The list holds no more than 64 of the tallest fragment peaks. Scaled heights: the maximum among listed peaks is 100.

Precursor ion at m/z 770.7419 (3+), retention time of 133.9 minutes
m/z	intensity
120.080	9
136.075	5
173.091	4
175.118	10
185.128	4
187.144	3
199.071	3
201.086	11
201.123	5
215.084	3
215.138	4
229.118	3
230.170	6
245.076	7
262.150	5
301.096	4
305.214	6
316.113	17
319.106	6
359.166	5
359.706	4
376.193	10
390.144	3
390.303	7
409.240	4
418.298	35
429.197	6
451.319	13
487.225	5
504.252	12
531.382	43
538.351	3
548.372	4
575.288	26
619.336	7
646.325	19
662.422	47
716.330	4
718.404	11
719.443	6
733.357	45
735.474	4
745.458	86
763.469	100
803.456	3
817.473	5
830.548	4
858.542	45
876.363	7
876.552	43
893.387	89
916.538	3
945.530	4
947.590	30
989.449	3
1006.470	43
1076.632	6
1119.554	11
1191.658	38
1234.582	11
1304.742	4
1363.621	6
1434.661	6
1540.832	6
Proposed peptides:
1) [+304.2071]-IIMTIAEDLLC[+57.0215]SAAQNSR, 0.99
Chemical formula: C91[13C]7H169N25[15N]2O32S2
Calculated monoisotopic mass: 2309.2044 Da
Mass error: -0.2 ppm
Source protein: HEAT repeat-containing protein 5A (Heatr5a, Q5PRF0)
Residues: 532-549
Species: Mus musculus
Precursor neutral mass: 2309.204 Da
Residues whose order the peaks leave open: none
What each peak is: 175.118 y1+, 262.150 y2+, 376.193 y3+, 504.252 y4+, 575.288 y5+, 646.325 y6+, 733.357 y7+, 893.387 y8+, 1006.470 y9+, 1119.554 y10+, 1234.582 y11+, 1363.621 y12+, 1434.661 y13+, 418.298 b1+, 531.382 b2+, 662.422 b3+, 763.469 b4+, 876.552 b5+, 947.590 b6+, 1076.632 b7+, 1191.658 b8+, 1304.742 b9+, 359.166 y3-NH3+, 487.225 y4-NH3+, 716.330 y7-NH3+, 876.363 y8-NH3+, 989.449 y9-NH3+, 745.458 b4-H2O+, 858.542 b5-H2O+, 390.303 a1+, 735.474 a4+, 173.091 internal AE-CO, 185.128 internal IA, 187.144 internal TI-CO, 201.086 internal AE, 201.123 internal DL-CO, 215.138 internal TI, 229.118 internal DL, 245.076 internal ED, 301.096 internal C[+57.0215]SA-H2O, 316.113 internal AED, 319.106 internal C[+57.0215]SA, 390.144 internal C[+57.0215]SAA, 429.197 internal IAED, 305.214 whole tag

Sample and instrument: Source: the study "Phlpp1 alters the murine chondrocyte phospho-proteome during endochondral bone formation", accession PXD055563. The sample under study is from Mus musculus. Conditions of this sample: material: chondrocytes; extract: total protein (unenriched); fraction: 12. Enzymatic digestion was performed using trypsin. Measurements were performed with Orbitrap Fusion Lumos as the instrument.